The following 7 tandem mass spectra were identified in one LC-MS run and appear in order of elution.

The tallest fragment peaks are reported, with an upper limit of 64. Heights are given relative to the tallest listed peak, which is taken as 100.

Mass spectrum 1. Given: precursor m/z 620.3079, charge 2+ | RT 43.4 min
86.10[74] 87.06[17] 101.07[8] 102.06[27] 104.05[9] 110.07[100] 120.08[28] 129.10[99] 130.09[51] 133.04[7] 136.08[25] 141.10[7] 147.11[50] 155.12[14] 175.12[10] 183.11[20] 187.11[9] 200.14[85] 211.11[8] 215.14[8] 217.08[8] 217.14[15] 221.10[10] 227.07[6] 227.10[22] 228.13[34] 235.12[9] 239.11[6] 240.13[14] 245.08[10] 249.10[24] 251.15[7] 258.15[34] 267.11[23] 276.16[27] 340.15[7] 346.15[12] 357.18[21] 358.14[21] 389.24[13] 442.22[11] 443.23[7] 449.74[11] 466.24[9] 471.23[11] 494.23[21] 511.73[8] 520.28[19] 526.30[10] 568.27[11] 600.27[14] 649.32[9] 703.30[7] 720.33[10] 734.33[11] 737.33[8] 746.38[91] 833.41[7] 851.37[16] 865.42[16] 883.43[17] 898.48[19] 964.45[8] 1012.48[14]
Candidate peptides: {"NLEHPEMLEK": 0.99}
Theoretical neutral mass: 1238.5965 Da | Neutral mass: 1238.601 Da
Matched peaks: 86.10 immonium L/I, 87.06 a1, 102.06 immonium E, 104.05 immonium M, 110.07 immonium H, 129.10 y1-18, 130.09 y1-17, 147.11 y1, 200.14 a2, 211.11 b2-17, 227.10 internal PE, 228.13 b2, 235.12 internal HP, 239.11 internal EH-28, 249.10 internal EH-18, 258.15 y2-18, 267.11 internal EH, 276.16 y2, 340.15 b3-17, 357.18 b3, 358.14 internal PEM, 389.24 y3, 442.22 y7(2+), 466.24 a4, 471.23 internal PEML, 494.23 b4, 520.28 y4, 600.27 internal PEMLE, 649.32 y5, 703.30 b6-17, 720.33 b6, 746.38 y6, 851.37 b7, 865.42 y7-18, 883.43 y7, 964.45 b8, 1012.48 y8

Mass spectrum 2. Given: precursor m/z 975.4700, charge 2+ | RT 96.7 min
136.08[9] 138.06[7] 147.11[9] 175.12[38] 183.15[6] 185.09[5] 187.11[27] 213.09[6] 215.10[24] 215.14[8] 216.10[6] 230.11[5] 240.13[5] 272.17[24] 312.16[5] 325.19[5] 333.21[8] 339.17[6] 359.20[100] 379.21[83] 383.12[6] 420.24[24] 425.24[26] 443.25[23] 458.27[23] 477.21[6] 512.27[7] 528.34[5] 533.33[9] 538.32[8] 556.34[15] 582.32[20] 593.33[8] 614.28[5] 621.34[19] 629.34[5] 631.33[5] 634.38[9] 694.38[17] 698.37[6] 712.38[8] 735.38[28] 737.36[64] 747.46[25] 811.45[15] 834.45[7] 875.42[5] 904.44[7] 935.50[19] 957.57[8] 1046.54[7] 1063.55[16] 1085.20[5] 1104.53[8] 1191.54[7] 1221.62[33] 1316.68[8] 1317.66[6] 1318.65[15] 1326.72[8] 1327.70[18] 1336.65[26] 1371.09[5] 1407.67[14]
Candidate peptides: {"DVVDNADGTQTVNYVPSR": 0.99}
Theoretical neutral mass: 1948.9126 Da | Neutral mass: 1948.925 Da
Matched peaks: 136.08 immonium Y, 175.12 y1, 185.09 internal PS, 187.11 a2, 215.10 b2, 230.11 internal TQ, 359.20 y3, 458.27 y4, 614.28 b6, 621.34 y5, 735.38 y6, 834.45 y7, 935.50 y8, 1046.54 y9-17, 1063.55 y9, 1221.62 y11, 1318.65 y12-18, 1336.65 y12

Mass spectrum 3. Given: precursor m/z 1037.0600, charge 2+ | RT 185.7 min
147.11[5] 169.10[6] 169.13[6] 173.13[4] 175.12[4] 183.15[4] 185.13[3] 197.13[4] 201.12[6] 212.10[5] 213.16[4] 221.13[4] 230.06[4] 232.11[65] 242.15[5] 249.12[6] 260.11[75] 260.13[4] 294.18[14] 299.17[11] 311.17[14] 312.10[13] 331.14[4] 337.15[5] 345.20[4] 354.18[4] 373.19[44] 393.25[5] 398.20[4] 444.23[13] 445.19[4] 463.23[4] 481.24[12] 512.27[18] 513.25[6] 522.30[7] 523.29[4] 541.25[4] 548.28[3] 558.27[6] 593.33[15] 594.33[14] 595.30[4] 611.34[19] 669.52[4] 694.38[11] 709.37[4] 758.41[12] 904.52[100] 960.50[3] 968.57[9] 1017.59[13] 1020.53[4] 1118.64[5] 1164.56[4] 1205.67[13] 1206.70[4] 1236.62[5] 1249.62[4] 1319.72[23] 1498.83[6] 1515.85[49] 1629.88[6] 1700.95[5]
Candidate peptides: {"C(cam)VIANPVNSTIPITAEVFK": 0.99}
Theoretical neutral mass: 2072.0976 Da | Neutral mass: 2072.105 Da
Matched peaks: 147.11 y1, 169.13 internal PV-28, 185.13 internal IA, 197.13 internal PV, 212.10 internal NP, 213.16 internal VI, 232.11 a2, 260.11 b2, 294.18 y2, 299.17 internal IAN, 311.17 internal NPV, 345.20 a3, 373.19 b3, 393.25 y3, 398.20 internal PVNS, 444.23 b4, 512.27 internal PITAE, 522.30 y4, 541.25 b5-17, 558.27 b5, 593.33 y5, 594.33 y11-18(2+), 611.34 internal PITAEV, 694.38 y6, 758.41 y14(2+), 904.52 y8, 1017.59 y9, 1118.64 y10, 1205.67 y11, 1249.62 b12-17, 1319.72 y12, 1498.83 y14-17, 1515.85 y14, 1629.88 y15, 1700.95 y16

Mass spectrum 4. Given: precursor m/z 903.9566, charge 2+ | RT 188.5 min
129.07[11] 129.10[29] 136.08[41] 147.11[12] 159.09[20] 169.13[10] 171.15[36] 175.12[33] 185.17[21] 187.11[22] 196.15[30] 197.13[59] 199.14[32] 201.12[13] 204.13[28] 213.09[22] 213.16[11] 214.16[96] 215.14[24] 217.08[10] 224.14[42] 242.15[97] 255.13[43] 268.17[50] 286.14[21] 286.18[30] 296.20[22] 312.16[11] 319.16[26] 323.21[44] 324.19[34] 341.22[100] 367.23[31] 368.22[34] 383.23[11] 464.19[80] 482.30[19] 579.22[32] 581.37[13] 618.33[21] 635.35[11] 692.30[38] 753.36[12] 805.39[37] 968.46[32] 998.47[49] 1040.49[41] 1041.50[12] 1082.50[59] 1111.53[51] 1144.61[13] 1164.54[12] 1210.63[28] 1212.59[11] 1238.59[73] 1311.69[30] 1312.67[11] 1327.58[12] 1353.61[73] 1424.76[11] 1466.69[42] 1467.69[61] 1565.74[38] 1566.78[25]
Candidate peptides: {"QLVIDGVNYLIDC(cam)ER": 0.99}
Theoretical neutral mass: 1805.8982 Da | Neutral mass: 1805.899 Da
Matched peaks: 136.08 immonium Y, 175.12 y1, 185.17 internal LV-28, 213.16 internal LV, 214.16 a2, 224.14 b2-18, 242.15 b2, 286.14 internal IDG, 323.21 b3-18, 324.19 b3-17, 341.22 b3, 464.19 y3, 579.22 y4, 692.30 y5, 805.39 y6, 968.46 y7, 1082.50 y8, 1164.54 y9-17, 1238.59 y10, 1353.61 y11, 1466.69 y12, 1467.69 y12 13C

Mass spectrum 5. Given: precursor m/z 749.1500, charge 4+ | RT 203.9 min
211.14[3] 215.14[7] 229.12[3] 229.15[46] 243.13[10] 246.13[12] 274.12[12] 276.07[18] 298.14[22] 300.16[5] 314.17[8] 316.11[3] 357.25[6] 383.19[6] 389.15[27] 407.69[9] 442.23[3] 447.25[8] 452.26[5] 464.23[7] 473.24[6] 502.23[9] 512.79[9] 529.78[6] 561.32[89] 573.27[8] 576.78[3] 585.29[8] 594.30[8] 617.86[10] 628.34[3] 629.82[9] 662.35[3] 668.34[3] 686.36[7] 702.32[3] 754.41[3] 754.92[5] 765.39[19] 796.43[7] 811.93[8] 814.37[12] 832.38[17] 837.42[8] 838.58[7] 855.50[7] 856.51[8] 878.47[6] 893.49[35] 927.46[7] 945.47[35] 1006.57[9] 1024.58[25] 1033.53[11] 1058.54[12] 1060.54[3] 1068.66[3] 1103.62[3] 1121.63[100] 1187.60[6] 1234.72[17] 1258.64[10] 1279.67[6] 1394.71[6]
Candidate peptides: {"KDGNASGTTLLEALDC(cam)ILPPTRPTDKPL": 0.90}
Theoretical neutral mass: 2992.5539 Da | Neutral mass: 2992.571 Da
Matched peaks: 211.14 y2-18, 215.14 internal TL, 229.12 internal LD, 229.15 y2, 243.13 internal LE, 246.13 internal C(cam)I-28, 274.12 internal C(cam)I, 276.07 internal DC(cam), 300.16 internal ALD, 314.17 internal LEA, 357.25 y3, 389.15 internal LDC(cam), 407.69 b9-18(2+), 452.26 internal PPTR, 464.23 b10-18(2+), 473.24 b10(2+), 502.23 internal LDC(cam)I, 512.79 y9(2+), 529.78 b11(2+), 561.32 y10(2+), 573.27 b6, 585.29 b12-18(2+), 594.30 b12(2+), 617.86 y11(2+), 629.82 b13(2+), 686.36 b14(2+), 754.41 y13(2+), 754.92 y13(2+) 13C, 811.93 y14(2+), 814.37 b9-18, 832.38 b9, 927.46 b10-18, 945.47 b10, 1006.57 y9-18, 1024.58 y9, 1058.54 b11, 1103.62 y10-18, 1121.63 y10, 1187.60 b12, 1234.72 y11, 1258.64 b13

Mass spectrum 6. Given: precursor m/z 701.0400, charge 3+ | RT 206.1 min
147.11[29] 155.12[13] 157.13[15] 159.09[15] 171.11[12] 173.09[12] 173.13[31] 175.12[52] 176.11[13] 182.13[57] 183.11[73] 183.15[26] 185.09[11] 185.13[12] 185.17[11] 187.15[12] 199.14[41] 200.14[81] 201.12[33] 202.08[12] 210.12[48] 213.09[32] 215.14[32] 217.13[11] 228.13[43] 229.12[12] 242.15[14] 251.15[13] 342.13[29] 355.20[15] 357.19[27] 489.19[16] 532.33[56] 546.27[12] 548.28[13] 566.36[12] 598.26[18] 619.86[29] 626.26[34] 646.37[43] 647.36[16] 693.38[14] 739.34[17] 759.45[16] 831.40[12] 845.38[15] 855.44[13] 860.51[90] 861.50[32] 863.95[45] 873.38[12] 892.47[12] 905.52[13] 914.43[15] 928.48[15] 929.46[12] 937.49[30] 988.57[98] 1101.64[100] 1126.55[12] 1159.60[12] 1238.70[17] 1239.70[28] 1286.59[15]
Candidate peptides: {"QVFPDEFHLQTLNPFLR": 0.90}
Theoretical neutral mass: 2100.0793 Da | Neutral mass: 2100.098 Da
Matched peaks: 175.12 y1, 185.09 internal PD-28, 187.15 internal TL-28, 200.14 a2, 210.12 b2-18, 213.09 internal PD, 215.14 internal TL, 228.13 b2, 242.15 internal LQ, 251.15 internal HL, 342.13 internal PDE, 357.19 b3-18, 532.33 y4, 619.86 y10(2+), 626.26 internal PDEFH, 646.37 y5, 693.38 y11(2+), 739.34 internal PDEFHL, 759.45 y6, 845.38 b7-18, 855.44 y14-17(2+), 860.51 y7, 863.95 y14(2+), 928.48 y15-18(2+), 937.49 y15(2+), 988.57 y8, 1101.64 y9, 1238.70 y10

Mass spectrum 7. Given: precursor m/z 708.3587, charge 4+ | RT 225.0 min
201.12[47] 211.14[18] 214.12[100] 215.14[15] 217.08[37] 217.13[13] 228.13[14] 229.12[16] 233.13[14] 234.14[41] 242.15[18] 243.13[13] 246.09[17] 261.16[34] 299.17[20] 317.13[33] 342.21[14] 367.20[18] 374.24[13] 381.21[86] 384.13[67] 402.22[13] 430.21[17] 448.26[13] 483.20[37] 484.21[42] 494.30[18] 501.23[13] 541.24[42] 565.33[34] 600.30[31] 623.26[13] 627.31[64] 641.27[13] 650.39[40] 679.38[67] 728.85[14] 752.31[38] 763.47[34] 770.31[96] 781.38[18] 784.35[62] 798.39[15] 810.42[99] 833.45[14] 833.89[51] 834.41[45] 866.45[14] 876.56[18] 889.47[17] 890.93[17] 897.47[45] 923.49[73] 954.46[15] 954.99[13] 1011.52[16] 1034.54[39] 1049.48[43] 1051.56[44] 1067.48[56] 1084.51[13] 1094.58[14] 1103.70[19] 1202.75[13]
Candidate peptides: {"MDHVGTEPSIKEDQVIQLMNAIFSK": 0.99}
Theoretical neutral mass: 2829.4041 Da | Neutral mass: 2829.406 Da
Matched peaks: 201.12 internal SI, 228.13 internal QV, 234.14 y2, 242.15 internal IQ, 246.09 internal MN, 261.16 internal IF, 299.17 internal NAI, 317.13 internal MNA, 381.21 y3, 384.13 b3, 430.21 internal LMNA, 483.20 b4, 494.30 y4, 501.23 internal KEDQ, 565.33 y5, 623.26 b6-18, 641.27 b6, 679.38 y6, 752.31 b7-18, 770.31 b7, 784.35 b14(2+), 810.42 y7, 833.89 b15(2+), 923.49 y8, 954.46 b17(2+), 1034.54 y9-17, 1049.48 b10-18, 1051.56 y9, 1067.48 b10

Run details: Taxon: Homo sapiens. Frag. method: HCD.